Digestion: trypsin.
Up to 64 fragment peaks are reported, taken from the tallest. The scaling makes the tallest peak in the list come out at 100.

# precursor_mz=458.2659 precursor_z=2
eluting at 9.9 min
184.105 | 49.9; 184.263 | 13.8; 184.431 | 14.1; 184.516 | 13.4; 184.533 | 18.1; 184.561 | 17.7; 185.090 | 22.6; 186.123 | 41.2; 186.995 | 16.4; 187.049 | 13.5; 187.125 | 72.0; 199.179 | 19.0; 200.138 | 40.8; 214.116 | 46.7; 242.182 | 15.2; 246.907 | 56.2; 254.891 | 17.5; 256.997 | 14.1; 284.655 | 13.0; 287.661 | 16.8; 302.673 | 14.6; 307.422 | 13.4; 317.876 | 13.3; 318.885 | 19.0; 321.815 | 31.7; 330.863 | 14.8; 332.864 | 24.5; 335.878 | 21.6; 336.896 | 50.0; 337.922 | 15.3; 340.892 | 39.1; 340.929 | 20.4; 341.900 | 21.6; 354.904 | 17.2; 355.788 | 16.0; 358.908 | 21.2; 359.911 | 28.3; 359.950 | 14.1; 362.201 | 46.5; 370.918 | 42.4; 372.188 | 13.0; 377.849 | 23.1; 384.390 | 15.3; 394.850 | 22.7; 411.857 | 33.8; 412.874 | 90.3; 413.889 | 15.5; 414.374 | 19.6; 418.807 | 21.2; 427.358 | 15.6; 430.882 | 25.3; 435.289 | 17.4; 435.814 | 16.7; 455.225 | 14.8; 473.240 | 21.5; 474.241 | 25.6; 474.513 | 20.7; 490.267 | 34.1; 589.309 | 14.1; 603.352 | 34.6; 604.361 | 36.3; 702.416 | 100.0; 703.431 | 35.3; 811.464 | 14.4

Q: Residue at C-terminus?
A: K, lysine.

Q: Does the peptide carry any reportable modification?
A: No, none.

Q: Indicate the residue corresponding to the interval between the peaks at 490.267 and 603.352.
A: A difference of 113.085 is observed; it matches leucine or isoleucine (L/I), residue mass 113.084.

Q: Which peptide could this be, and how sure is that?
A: NVVLQTNK
Assignment confidence: 0.95

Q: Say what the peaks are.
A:
362.20 y3
490.27 y4
603.35 y5
702.42 y6
214.12 b2
473.24 y4-NH3
186.12 a2